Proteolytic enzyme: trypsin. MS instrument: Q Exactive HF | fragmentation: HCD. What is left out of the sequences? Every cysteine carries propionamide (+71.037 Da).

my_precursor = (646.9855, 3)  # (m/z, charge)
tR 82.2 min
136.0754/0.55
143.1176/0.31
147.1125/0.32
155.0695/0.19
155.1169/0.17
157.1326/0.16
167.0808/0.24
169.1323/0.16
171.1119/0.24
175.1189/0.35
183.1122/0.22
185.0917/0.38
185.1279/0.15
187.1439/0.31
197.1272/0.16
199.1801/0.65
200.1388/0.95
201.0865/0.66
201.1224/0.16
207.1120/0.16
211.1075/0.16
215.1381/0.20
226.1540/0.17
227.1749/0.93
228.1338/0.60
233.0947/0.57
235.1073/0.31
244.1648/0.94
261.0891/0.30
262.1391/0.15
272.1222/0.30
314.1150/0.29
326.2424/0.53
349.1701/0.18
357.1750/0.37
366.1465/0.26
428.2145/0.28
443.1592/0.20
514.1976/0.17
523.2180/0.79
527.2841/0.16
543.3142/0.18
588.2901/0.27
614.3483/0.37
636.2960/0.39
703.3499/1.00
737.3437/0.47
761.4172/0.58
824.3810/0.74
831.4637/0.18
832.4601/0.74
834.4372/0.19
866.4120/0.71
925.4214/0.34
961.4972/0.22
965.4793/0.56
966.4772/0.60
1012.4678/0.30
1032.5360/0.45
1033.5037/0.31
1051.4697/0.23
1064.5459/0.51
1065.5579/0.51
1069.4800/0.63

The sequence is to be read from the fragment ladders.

The precursor m/z of 646.9855 at charge 3+ translates to a neutral mass of 1937.935 Da.

Take water plus a proton (19.018) as the start and read the y series from the C-terminus:
y1 147.1125: +128.0947 = K
y2 262.1391: +115.0266 = D
y3 349.1701: +87.0310 = S
y4 523.2180: +174.0479 = C(+71.04)
y5 636.2960: +113.0780 = L/I
y6 737.3437: +101.0477 = T
y7 824.3810: +87.0373 = S
y8 925.4214: +101.0404 = T
y9 1012.4678: +87.0464 = S
y10 1069.4800: +57.0122 = G
MH+ minus the last y ion: 869.46 = an unresolved gap

From the N-terminus, the b series, with one proton (1.007) as its origin:
b2 228.1338: +227.1265 = a gap consistent with A + R, or L/I + N, or Q + V
b3 357.1750: +129.0412 = E
b4 428.2145: +71.0395 = A
b5 527.2841: +99.0696 = V

Given the precursor mass, the b ion at 527.2841 and the y ion at 1069.4800 break bonds that are 343.19 apart: an unresolved gap

So far the sequence reads [gap 227.1265]EAV[gap 343.19]GSTSTLCSDK, with masses in place of the unread parts. Any L could be I.

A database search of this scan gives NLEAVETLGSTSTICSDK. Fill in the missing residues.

NL accounts for the 227.1265 gap (calc. 227.127).
ETL accounts for the 343.19 gap (calc. 343.174).
The peptide's calculated mass is 1937.925 Da.

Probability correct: 0.99
Assigned peaks:
mz,ion
147.1125,y1
200.1388,a2
211.1075,b2-17
228.1338,b2
262.1391,y2
349.1701,y3
357.1750,b3
428.2145,b4
523.2180,y4
527.2841,b5
636.2960,y5
737.3437,y6
824.3810,y7
925.4214,y8
1012.4678,y9
1051.4697,y10-18
1069.4800,y10